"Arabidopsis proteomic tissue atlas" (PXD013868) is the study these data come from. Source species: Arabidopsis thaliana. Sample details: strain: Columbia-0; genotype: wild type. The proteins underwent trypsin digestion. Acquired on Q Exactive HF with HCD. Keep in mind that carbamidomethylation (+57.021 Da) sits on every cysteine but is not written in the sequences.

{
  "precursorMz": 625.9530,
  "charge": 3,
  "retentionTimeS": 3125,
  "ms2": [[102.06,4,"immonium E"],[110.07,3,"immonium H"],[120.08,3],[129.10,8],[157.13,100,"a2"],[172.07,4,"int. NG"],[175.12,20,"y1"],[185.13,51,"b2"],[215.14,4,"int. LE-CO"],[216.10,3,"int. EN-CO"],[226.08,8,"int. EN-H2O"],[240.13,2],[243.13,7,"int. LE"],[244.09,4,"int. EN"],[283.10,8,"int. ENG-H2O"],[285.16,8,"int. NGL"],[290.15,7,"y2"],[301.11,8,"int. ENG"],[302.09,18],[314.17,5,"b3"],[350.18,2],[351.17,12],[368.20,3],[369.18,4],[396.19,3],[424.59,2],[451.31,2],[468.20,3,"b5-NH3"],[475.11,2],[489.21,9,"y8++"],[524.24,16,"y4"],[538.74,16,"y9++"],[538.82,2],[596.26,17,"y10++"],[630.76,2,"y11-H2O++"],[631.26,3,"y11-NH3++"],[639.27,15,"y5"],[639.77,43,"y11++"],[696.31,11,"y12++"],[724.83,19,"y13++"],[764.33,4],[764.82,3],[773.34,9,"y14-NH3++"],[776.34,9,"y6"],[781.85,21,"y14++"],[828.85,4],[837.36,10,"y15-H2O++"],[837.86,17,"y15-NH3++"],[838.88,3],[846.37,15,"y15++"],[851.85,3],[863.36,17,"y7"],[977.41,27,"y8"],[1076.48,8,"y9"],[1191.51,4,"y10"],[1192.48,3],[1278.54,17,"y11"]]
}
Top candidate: ALENGLSDVNSHDAYDR
Conf.: almost certain
Modifications: none
Theoretical neutral mass: 1874.8395 Da
Precursor error: -1.2 ppm
Share of listed intensity explained: 87%
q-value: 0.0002
Measured neutral mass: 1874.837 Da
Order not shown by the fragments: A1-L2, A14-Y15